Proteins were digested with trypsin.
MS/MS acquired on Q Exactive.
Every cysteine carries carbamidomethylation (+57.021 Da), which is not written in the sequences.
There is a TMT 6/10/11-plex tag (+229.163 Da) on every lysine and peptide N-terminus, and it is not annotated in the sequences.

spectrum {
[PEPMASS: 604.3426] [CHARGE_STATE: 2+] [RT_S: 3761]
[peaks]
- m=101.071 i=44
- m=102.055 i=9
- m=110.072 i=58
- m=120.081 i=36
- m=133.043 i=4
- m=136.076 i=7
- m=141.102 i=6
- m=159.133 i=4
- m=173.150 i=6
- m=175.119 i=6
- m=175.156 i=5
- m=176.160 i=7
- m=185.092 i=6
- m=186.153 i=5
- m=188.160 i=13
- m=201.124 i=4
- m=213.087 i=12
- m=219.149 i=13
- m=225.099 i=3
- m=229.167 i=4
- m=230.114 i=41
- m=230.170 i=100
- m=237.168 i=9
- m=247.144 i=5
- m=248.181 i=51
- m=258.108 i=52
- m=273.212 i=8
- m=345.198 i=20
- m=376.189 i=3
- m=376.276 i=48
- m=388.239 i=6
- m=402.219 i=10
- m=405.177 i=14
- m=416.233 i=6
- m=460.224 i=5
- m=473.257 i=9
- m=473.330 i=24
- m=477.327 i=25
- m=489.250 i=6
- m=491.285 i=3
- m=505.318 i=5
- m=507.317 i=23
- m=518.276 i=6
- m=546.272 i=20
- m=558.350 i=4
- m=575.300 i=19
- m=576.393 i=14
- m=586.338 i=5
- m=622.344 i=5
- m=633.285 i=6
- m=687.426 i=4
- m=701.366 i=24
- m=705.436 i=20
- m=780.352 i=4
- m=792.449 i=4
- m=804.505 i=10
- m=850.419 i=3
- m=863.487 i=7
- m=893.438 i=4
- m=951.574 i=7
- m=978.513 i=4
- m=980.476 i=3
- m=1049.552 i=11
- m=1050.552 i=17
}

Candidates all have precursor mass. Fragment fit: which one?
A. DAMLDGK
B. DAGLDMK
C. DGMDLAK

B, which is DAGLDMK.

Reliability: 99%
Assigned peaks: tag ion at 230.170; y1 at 376.276; b5 at 701.366; y2 at 507.317; b1 at 345.198; b3 at 473.257; y6 at 863.487; b2 at 416.233; a2 at 388.239; y3 at 622.344; b4 at 586.338; y5 at 792.449